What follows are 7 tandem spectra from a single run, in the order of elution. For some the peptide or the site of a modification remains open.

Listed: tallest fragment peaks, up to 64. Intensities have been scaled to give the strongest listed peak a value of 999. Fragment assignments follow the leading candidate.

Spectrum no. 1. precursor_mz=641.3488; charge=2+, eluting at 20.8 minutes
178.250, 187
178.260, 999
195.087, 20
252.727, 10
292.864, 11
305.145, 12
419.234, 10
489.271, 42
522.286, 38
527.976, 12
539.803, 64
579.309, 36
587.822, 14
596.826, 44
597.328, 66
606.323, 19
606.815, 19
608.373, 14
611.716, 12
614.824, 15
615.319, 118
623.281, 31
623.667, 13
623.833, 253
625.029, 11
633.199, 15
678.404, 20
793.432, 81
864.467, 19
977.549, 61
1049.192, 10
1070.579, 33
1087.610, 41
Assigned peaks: y3 +TNA 305.145 | y5 +AL 489.271 | y11 1087.610 | b2 +GH 195.087 | b7 678.404 | b8 +D 793.432 | b9 +A 864.467 | b10 +L 977.549 | b11²⁺ +T 539.803 | b12²⁺ +N 596.826 | y11-NH3 1070.579 | b12-H2O²⁺ 587.822
Leading candidate: GHGKKVADALTNA (very high)
Molecular formula: C54H92N18O18; Bonds covered: 7 of 12

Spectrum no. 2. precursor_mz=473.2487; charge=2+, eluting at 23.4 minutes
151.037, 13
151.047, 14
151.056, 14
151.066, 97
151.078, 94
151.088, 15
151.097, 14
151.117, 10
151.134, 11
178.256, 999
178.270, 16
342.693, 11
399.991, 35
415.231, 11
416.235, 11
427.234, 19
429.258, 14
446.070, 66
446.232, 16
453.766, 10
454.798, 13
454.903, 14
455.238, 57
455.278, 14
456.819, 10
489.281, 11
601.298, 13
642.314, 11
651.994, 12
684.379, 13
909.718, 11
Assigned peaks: -
Leading candidate: not identified

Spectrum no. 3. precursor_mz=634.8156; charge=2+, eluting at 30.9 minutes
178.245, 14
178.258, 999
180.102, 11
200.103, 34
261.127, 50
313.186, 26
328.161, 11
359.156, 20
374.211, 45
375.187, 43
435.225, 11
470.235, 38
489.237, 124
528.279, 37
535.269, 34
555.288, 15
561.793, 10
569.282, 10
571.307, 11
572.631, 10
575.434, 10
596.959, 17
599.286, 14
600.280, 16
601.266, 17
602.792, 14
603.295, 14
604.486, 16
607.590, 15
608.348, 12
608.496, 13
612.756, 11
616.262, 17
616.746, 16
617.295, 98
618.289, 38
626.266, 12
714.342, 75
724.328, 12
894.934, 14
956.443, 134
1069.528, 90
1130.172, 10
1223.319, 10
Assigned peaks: y3 +THA 328.161 | y5 +SI 528.279 | y7 +GE 714.342 | y9 +NQ 956.443 | y10 +I 1069.528 | y10²⁺ 535.269 | b2 +AQ 200.103 | b3 +I 313.186 | b5 +NQ 555.288 | b7-NH3 724.328
Leading candidate: AQINQGESITHA (high)
Molecular formula: C52H85N17O20; Bonds covered: 5 of 11

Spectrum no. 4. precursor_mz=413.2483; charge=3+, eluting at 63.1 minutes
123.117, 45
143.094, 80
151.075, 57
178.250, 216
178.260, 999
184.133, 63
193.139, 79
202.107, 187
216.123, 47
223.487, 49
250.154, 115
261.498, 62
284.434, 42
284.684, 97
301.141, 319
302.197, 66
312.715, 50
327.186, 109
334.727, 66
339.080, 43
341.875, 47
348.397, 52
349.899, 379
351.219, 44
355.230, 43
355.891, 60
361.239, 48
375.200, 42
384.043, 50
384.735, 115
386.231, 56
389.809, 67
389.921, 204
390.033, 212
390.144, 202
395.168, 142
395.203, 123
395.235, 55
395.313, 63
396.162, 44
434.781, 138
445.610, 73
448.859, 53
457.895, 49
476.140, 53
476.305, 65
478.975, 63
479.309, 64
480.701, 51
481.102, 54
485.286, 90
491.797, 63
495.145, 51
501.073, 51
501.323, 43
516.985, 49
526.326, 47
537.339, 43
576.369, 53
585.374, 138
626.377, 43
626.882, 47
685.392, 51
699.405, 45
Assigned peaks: -
Leading candidate: unassigned

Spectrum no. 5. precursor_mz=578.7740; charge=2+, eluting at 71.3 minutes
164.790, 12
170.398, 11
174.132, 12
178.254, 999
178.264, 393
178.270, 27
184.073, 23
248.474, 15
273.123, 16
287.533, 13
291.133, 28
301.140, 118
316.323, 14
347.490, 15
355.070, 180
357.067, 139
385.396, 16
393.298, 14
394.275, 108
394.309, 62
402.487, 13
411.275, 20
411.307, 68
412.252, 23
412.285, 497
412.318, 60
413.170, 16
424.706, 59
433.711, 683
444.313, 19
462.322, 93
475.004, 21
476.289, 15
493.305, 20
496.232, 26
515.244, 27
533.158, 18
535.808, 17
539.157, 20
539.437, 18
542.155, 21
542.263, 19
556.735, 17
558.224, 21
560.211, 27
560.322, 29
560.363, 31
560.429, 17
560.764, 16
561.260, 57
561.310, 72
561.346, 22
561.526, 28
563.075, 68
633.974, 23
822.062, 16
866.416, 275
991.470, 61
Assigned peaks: -
Leading candidate: not identified

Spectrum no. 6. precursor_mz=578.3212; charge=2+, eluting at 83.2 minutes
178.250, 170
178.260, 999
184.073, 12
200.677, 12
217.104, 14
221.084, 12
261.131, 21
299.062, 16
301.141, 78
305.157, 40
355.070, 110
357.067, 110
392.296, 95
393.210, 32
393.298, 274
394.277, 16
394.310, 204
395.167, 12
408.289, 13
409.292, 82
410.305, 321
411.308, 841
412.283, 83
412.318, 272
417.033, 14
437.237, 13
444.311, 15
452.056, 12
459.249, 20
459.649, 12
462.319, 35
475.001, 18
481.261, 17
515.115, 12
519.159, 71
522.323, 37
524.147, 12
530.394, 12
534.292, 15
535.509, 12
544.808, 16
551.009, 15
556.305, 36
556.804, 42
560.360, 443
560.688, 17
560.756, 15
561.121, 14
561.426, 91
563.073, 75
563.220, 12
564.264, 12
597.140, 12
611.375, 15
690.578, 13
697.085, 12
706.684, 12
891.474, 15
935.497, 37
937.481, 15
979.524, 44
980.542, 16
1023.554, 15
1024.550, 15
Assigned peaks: -
Leading candidate: unknown

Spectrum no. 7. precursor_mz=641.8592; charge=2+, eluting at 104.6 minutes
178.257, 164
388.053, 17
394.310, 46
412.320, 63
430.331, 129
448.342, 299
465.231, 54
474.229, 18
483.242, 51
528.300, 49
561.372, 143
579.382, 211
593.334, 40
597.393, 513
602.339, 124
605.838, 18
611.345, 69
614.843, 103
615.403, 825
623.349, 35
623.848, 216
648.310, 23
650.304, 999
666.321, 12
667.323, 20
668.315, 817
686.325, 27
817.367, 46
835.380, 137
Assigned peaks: -
Leading candidate: none found

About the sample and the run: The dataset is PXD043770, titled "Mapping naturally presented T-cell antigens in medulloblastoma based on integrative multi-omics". The sample was obtained from Homo sapiens. No protease step here; the peptides were measured undigested. The measurements used Orbitrap Fusion Lumos as the mass spectrometer and CID for fragmentation.